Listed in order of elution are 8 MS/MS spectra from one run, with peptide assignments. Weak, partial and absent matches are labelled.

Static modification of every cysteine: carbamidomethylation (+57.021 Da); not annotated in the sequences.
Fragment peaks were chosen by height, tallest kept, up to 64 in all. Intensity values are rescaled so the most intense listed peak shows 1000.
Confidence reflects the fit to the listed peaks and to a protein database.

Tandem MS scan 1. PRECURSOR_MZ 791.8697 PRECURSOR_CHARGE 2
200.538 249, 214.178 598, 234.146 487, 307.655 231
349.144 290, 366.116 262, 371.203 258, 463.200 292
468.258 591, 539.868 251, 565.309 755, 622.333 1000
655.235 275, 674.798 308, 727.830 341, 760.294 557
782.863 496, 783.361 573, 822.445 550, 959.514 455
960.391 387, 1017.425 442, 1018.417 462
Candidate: YGQNCHK[Lactyl]GPPHSK via the M+1 peak
Chance of being right: 0.90
Competing matches: nothing close
Theoretical neutral mass: 1580.7154 Da; Bonds covered: 9 of 12
Ions assigned:
200.538 249 "unknown", 214.178 598 "unknown", 234.146 487 "y2", 307.655 231 "unknown"
349.144 290 "b3", 366.116 262 "unknown", 371.203 258 "y3", 463.200 292 "b4"
468.258 591 "y4", 539.868 251 "unknown", 565.309 755 "y5", 622.333 1000 "y6"
655.235 275 "unknown", 674.798 308 "b11++", 727.830 341 "unknown", 760.294 557 "b6"
782.863 496 "prec-NH3++", 783.361 573 "prec-NH3++ 13C", 822.445 550 "y7", 959.514 455 "y8"
960.391 387 "b7", 1017.425 442 "b8", 1018.417 462 "unknown"

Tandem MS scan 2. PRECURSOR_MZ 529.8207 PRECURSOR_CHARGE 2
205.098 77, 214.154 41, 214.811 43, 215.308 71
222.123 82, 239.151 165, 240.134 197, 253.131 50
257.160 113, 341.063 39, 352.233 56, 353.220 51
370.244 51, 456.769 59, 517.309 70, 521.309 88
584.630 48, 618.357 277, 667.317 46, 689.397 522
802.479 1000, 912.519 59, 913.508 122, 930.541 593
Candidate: KQLATK[Lactyl]AAR
Chance of being right: 0.70
Competing matches: another sequence or form, 0.30
Ions assigned:
205.098 77 "unknown", 214.154 41 "unknown", 214.811 43 "unknown", 215.308 71 "unknown"
222.123 82 "unknown", 239.151 165 "b2-H2O", 240.134 197 "b2-NH3", 253.131 50 "unknown"
257.160 113 "b2", 341.063 39 "unknown", 352.233 56 "b3-H2O", 353.220 51 "b3-NH3"
370.244 51 "b3", 456.769 59 "y8-H2O++", 517.309 70 "y4", 521.309 88 "prec-NH3++"
584.630 48 "unknown", 618.357 277 "y5", 667.317 46 "unknown", 689.397 522 "y6"
802.479 1000 "y7", 912.519 59 "y8-H2O", 913.508 122 "y8-NH3", 930.541 593 "y8"

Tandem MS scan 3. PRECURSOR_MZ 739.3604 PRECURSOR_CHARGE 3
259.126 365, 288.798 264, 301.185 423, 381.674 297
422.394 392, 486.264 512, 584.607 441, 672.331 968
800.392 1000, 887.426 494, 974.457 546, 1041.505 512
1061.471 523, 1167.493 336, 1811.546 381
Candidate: KDPSK[Lactyl]NQGGGLSSSGAGEGQGPK via the M+1 peak
Chance of being right: 0.30
Competing matches: K[Lactyl]DPSKNQGGGLSSSGAGEGQGPK via the M+1 peak, 0.10; another sequence or form, 0.60
Ions assigned (top candidate):
259.126 365 "unknown", 288.798 264 "unknown", 301.185 423 "y3", 381.674 297 "unknown"
422.394 392 "unknown", 486.264 512 "y5", 584.607 441 "unknown", 672.331 968 "y7"
800.392 1000 "y9", 887.426 494 "y10", 974.457 546 "y11", 1041.505 512 "b10"
1061.471 523 "y12", 1167.493 336 "unknown", 1811.546 381 "unknown"

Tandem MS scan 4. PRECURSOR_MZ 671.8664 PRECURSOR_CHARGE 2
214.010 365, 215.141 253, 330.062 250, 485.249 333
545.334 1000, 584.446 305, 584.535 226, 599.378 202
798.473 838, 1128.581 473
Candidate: TIGSGEPGVPTK[Lactyl]K
Chance of being right: 0.35
Competing matches: another sequence or form, 0.65
Ions assigned:
214.010 365 "unknown", 215.141 253 "b2", 330.062 250 "unknown", 485.249 333 "unknown"
545.334 1000 "y4", 584.446 305 "unknown", 584.535 226 "unknown", 599.378 202 "unknown"
798.473 838 "y7", 1128.581 473 "y11"

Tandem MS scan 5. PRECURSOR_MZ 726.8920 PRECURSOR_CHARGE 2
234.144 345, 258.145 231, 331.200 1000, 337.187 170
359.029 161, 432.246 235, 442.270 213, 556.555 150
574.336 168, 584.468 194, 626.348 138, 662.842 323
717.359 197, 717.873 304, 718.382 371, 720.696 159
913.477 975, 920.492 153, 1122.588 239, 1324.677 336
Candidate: KPEAK[Lactyl]FFTTPSK
Chance of being right: 0.90
Competing matches: nothing close
Theoretical neutral mass: 1451.7660 Da; Bonds covered: 6 of 11
Ions assigned:
234.144 345 "y2", 258.145 231 "unknown", 331.200 1000 "y3", 337.187 170 "b3-H2O"
359.029 161 "unknown", 432.246 235 "y4", 442.270 213 "unknown", 556.555 150 "unknown"
574.336 168 "unknown", 584.468 194 "unknown", 626.348 138 "b5", 662.842 323 "y11++"
717.359 197 "unknown", 717.873 304 "prec-H2O++", 718.382 371 "prec-NH3++", 720.696 159 "unknown"
913.477 975 "unknown", 920.492 153 "b7", 1122.588 239 "b9", 1324.677 336 "y11"

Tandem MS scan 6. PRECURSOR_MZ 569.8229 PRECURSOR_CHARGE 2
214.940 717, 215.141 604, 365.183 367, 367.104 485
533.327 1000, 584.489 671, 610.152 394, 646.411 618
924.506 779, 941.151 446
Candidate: LTDYISK[Lactyl]VK
Chance of being right: 0.35
Competing matches: another sequence or form, 0.65
Ions assigned:
214.940 717 "unknown", 215.141 604 "b2", 365.183 367 "unknown", 367.104 485 "unknown"
533.327 1000 "y4", 584.489 671 "unknown", 610.152 394 "unknown", 646.411 618 "y5"
924.506 779 "y7", 941.151 446 "unknown"

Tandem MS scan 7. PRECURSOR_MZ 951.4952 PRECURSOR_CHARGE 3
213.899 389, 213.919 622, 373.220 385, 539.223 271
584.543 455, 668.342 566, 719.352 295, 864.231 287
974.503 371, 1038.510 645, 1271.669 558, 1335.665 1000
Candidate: LLDFGSLSNLQVTQPTVGM[Oxidation]NFK[Lactyl]TPR via the M+1 peak
Chance of being right: 0.35
Competing matches: another sequence or form, 0.65
Ions assigned:
213.899 389 "unknown", 213.919 622 "unknown", 373.220 385 "y3", 539.223 271 "unknown"
584.543 455 "unknown", 668.342 566 "y11++", 719.352 295 "unknown", 864.231 287 "unknown"
974.503 371 "y8-CH4SO", 1038.510 645 "y8", 1271.669 558 "y11-CH4SO", 1335.665 1000 "y11"

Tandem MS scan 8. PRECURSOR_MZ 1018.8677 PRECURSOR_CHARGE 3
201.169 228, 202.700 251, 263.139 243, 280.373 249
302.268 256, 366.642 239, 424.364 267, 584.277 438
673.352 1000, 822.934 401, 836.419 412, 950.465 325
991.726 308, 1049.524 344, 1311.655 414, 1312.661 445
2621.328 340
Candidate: LVEGILHAPDAGWGNLVYVVNYPK[Lactyl]DNK via the M+1 peak
Chance of being right: 0.30
Competing matches: LVEGILHAPDAGWGNLVYVVNYPKDNK[Lactyl] via the M+1 peak, 0.10; another sequence or form, 0.60
Ions assigned (top candidate):
201.169 228 "unknown", 202.700 251 "unknown", 263.139 243 "VY internal", 280.373 249 "unknown"
302.268 256 "unknown", 366.642 239 "unknown", 424.364 267 "unknown", 584.277 438 "unknown"
673.352 1000 "y5", 822.934 401 "unknown", 836.419 412 "y6", 950.465 325 "y7"
991.726 308 "unknown", 1049.524 344 "y8", 1311.655 414 "y10", 1312.661 445 "y10 13C"
2621.328 340 "unknown"

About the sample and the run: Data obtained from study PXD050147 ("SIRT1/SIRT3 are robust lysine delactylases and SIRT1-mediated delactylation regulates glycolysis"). Source species: Homo sapiens. The sample: strain: HepG2; material: cells; health: hepatoblastoma; genotype: wild type; extract: lysine lactylation peptide enrichment (pan anti-Kla). Protein cleavage by trypsin. Precursors were fragmented using HCD; instrument: Q Exactive HF.